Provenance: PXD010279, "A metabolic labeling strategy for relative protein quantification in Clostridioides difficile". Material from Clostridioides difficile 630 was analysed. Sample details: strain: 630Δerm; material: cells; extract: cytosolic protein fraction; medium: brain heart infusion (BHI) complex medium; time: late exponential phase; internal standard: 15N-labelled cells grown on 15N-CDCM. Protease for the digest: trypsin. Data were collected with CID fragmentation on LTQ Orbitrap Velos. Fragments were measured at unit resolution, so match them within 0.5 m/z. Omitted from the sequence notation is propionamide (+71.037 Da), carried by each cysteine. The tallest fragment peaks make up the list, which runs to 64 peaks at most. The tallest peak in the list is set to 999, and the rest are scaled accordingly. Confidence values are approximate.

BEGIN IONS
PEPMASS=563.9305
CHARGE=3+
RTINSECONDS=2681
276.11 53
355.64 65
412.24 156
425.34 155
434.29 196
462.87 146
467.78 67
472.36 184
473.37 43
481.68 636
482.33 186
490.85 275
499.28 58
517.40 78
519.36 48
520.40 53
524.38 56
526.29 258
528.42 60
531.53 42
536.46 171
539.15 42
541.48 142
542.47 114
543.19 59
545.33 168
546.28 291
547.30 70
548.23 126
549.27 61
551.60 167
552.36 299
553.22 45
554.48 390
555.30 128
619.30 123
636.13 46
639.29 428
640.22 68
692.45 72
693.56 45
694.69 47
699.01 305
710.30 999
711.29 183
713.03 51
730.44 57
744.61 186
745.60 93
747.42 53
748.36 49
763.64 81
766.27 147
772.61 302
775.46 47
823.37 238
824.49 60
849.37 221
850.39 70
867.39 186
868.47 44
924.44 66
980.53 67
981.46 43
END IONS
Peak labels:
mz,ion
276.11,b2
355.64,y6 2+
412.24,y7 2+
425.34,b7-H2O 2+
434.29,b7 2+
462.87,y8 2+
481.68,b8-H2O 2+
490.85,b8 2+
526.29,b9 2+
536.46,y9 2+
619.30,b5
639.29,y5
640.22,y5 isotope
699.01,y12-H2O 2+
710.30,y6
711.29,y6 isotope
766.27,b6
772.61,b13 2+
823.37,y7
824.49,y7 isotope
849.37,b7-H2O
867.39,b7
868.47,b7 isotope
924.44,y8
980.53,b8
981.46,b8 isotope
Suggested sequence: FQNTQFTIADM(ox)ETK 99%
Modified residues: oxidation on M11
Monoisotopic mass: 1688.7716 Da
Precursor error: -1.1 ppm
Intensity explained: 59%
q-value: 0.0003
Order not shown by the fragments: F1-Q2, N3-Q5, D10-T13